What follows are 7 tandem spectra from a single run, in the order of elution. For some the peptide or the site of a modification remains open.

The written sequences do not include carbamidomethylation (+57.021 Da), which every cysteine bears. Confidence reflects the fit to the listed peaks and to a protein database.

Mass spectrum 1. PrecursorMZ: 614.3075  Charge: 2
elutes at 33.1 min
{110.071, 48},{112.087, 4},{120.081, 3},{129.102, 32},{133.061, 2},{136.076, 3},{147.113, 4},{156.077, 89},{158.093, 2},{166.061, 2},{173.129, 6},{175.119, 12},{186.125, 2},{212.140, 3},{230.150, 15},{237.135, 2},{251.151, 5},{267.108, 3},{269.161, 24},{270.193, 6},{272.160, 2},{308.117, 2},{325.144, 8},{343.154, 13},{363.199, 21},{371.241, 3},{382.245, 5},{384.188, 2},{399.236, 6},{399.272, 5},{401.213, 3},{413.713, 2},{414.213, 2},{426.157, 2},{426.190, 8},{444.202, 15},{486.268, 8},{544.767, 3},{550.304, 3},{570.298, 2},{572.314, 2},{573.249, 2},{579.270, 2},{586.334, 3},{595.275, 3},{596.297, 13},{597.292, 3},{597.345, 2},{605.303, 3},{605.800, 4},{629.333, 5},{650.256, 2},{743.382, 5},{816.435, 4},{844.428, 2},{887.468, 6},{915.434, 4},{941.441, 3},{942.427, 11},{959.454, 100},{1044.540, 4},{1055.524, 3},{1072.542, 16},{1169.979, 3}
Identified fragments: 156.08 is y1 +H; 269.16 is y2 +I; 384.19 is y3 +D; 270.19 is b2 +RL; 371.24 is b3 +T; 572.31 is b6 +GSG; 629.33 is b7 +G; 743.38 is b8 +N; 844.43 is b9 +T; 959.45 is b10 +D; 1072.54 is b11 +I; 251.15 is y2-18; 413.71 is b9-18^2+; 941.44 is b10-18; 942.43 is b10-17; 1055.52 is b11-17; 816.44 is a9; 1044.54 is a11; 605.30 is parent-18^2+; 605.80 is parent-17^2+; 272.16 is internal LTG; 110.07 is imm H; 112.09 is imm R-17; 414.21 is b9-18^2+ isotope
Putative IDs:
1. RLTGSGGNTDIH - 99%

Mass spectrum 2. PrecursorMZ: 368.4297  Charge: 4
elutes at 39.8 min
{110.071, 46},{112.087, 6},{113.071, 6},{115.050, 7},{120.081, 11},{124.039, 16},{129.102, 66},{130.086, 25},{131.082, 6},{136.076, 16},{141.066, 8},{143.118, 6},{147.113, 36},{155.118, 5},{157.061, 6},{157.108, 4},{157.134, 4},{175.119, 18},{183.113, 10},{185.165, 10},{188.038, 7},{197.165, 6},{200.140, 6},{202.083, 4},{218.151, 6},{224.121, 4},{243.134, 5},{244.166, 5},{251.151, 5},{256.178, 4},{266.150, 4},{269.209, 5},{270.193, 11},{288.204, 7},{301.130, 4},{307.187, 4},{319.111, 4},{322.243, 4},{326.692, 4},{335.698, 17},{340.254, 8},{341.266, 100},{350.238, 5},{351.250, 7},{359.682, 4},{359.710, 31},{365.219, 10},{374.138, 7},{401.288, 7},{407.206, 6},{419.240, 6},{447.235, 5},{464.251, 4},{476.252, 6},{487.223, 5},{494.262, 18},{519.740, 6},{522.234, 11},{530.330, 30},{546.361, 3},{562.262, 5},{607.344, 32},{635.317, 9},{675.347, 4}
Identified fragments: 147.11 is y1 +K; 447.24 is y3 +YH; 224.12 is y3^2+; 562.26 is y4 +D; 675.35 is y5 +L; 635.32 is y10^2+; 202.08 is b2 +SN; 129.10 is y1-18; 130.09 is y1-17; 519.74 is y8-17^2+; 110.07 is imm H; 136.08 is imm Y
Putative IDs:
1. SNLTQDHLDYHK - 65%

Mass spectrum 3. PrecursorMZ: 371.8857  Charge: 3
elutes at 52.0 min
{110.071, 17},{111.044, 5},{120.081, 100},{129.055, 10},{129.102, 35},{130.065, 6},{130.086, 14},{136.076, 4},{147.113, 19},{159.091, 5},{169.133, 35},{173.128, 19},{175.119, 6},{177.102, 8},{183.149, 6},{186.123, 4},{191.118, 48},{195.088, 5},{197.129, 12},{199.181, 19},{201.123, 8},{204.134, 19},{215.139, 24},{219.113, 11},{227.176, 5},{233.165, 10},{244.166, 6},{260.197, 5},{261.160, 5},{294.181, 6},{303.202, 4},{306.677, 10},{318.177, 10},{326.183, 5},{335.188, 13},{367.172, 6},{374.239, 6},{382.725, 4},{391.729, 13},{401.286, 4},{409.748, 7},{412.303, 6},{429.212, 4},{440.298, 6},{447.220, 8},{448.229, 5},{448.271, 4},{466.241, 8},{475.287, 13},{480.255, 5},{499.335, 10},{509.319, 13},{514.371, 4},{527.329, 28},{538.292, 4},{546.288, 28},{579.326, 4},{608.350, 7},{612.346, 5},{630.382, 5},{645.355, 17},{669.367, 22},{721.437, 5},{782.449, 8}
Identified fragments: 147.11 is y1 +K; 204.13 is y2 +G; 303.20 is y3 +V; 374.24 is y4 +A; 475.29 is y5 +T; 612.35 is y6 +H; 306.68 is y6^2+; 669.37 is y7 +G; 335.19 is y7^2+; 782.45 is y8 +L; 391.73 is y8^2+; 448.27 is y9^2+ +L; 219.11 is b2 +AF; 129.10 is y1-18; 130.09 is y1-17; 186.12 is y2-18; 326.18 is y7-18^2+; 382.73 is y8-18^2+; 191.12 is a2; 195.09 is internal GH; 199.18 is internal LL-28; 227.18 is internal LL; 233.17 is internal FL-28; 261.16 is internal FL; 367.17 is internal GHTA; 110.07 is imm H; 120.08 is imm F
Putative IDs:
1. AFLLGHTAVGK - 99%

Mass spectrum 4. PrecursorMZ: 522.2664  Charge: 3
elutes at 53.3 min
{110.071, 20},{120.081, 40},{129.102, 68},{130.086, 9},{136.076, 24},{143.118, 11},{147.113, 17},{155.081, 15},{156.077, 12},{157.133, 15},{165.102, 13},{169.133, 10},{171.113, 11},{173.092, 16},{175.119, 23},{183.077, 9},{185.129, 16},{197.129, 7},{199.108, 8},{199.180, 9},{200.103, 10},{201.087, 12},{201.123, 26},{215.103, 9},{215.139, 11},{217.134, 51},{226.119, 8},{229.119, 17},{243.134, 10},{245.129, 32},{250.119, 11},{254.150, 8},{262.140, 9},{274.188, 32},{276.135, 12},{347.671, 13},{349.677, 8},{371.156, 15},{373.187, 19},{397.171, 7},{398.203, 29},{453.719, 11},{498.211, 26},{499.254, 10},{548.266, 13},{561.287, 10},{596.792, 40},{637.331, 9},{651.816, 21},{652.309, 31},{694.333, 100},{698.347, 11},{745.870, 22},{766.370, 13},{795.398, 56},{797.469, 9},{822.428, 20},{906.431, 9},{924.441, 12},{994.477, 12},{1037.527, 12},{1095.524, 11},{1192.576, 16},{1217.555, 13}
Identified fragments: 147.11 is y1 +K; 561.29 is y5; 698.35 is y6 +H; 349.68 is y6^2+; 795.40 is y7 +P; 398.20 is y7^2+; 924.44 is y8 +E; 1037.53 is y9 +I; 201.09 is b2 +EA; 129.10 is y1-18; 130.09 is y1-17; 906.43 is y8-18; 453.72 is y8-18^2+; 183.08 is b2-18; 397.17 is b4-18; 173.09 is a2; 110.07 is imm H
Putative IDs:
1. EAVDIIEPHDEGLK - 99%

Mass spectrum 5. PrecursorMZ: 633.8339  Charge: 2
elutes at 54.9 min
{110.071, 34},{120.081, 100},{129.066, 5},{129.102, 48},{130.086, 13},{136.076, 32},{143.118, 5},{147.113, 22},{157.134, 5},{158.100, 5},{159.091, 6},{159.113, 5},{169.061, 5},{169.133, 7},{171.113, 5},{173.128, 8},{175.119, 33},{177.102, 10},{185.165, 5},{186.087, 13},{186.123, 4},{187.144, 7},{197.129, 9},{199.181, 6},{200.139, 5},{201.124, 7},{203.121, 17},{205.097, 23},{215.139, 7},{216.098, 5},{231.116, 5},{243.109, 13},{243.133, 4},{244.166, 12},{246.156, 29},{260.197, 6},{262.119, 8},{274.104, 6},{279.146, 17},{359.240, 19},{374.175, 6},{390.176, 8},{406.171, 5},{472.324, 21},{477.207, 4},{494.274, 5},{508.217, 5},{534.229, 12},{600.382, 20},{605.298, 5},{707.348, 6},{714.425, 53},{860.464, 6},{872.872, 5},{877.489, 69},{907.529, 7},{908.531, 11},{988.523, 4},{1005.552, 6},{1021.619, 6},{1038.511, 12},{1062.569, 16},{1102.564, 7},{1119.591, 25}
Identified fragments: 175.12 is y1 +R; 246.16 is y2 +A; 359.24 is y3 +I; 472.32 is y4 +L; 600.38 is y5 +Q; 714.43 is y6 +N; 877.49 is y7 +Y; 1005.55 is y8 +Q; 1062.57 is y9 +G; 1119.59 is y10 +G; 205.10 is b2 +FG; 262.12 is b3 +G; 390.18 is b4 +Q; 860.46 is y7-17; 988.52 is y8-17; 1102.56 is y10-17; 177.10 is a2; 186.09 is internal GQ; 243.11 is internal NQ; 406.17 is internal QYN; 534.23 is internal QYNQ; 120.08 is imm F; 136.08 is imm Y
Putative IDs:
1. FGGQYNQLIAR - 99%

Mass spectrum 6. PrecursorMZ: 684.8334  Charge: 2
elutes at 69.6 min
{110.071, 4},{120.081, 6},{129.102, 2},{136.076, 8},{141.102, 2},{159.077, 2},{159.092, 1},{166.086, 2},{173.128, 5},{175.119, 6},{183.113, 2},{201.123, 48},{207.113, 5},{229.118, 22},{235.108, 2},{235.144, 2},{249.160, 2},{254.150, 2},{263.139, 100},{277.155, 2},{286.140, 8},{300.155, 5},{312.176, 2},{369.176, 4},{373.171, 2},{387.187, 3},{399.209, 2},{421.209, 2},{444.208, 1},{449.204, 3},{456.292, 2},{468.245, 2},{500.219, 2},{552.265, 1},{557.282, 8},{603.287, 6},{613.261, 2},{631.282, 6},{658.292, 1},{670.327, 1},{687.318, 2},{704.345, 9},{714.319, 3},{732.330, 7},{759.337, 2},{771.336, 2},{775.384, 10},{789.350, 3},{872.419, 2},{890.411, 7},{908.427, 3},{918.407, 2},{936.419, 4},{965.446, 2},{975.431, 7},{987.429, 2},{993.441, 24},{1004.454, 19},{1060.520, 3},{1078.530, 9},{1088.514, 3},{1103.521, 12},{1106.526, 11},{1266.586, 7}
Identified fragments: 166.09 is y1 +F; 263.14 is y2 +P; 235.11 is b2 +SF; 631.28 is b6; 732.33 is b7 +T; 789.35 is b8 +G; 936.42 is b9 +F; 993.44 is b10 +G; 1106.53 is b11 +I; 714.32 is b7-18; 771.34 is b8-18; 918.41 is b9-18; 975.43 is b10-18; 1088.51 is b11-18; 207.11 is a2; 603.29 is a6; 908.43 is a9; 965.45 is a10; 1078.53 is a11; 159.08 is internal TG; 110.07 is imm H; 120.08 is imm F
Putative IDs:
1. SFTTGHTGFGIPF - 99%

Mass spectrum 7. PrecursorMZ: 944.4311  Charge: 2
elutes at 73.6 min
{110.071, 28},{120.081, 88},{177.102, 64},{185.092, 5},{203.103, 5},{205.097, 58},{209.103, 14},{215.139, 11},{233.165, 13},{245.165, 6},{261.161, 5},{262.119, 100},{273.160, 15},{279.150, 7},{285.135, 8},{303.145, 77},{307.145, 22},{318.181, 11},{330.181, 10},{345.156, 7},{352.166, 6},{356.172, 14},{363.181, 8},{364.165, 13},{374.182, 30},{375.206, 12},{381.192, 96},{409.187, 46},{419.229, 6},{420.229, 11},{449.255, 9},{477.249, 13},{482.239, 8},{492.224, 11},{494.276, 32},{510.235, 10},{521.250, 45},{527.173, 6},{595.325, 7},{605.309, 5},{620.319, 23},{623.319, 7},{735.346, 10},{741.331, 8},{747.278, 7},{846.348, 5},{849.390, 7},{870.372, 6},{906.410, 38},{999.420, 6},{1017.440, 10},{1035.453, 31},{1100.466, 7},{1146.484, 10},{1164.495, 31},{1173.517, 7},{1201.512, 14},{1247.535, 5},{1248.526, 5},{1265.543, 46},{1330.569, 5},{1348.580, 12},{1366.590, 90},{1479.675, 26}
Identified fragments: 303.15 is y2 +HF; 374.18 is y3 +A; 521.25 is y4 +F; 620.32 is y5 +V; 735.35 is y6 +D; 849.39 is y7 +N; 906.41 is y8 +G; 1035.45 is y9 +E; 1164.50 is y10 +E; 1265.54 is y11 +T; 1366.59 is y12 +T; 1479.68 is y13 +I; 205.10 is b2 +GF; 262.12 is b3 +G; 409.19 is b4 +F; 623.32 is b6 +IT; 285.14 is y2-18; 356.17 is y3-18; 1017.44 is y9-18; 1146.48 is y10-18; 1247.54 is y11-18; 1248.53 is y11-17; 1348.58 is y12-18; 605.31 is b6-18; 177.10 is a2; 381.19 is a4; 595.33 is a6; 185.09 is internal TT-18; 203.10 is internal TT; 209.10 is internal AH; 215.14 is internal IT; 233.17 is internal FI-28; 261.16 is internal FI; 318.18 is internal GFI; 352.17 is internal FGF; 419.23 is internal GFIT; 110.07 is imm H; 120.08 is imm F
Putative IDs:
1. GFGFITTEEGNDVFAHF - 99%

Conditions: The proteins had been digested by trypsin. For these measurements the instrument was Orbitrap Exploris 480 and fragmentation was done by HCD.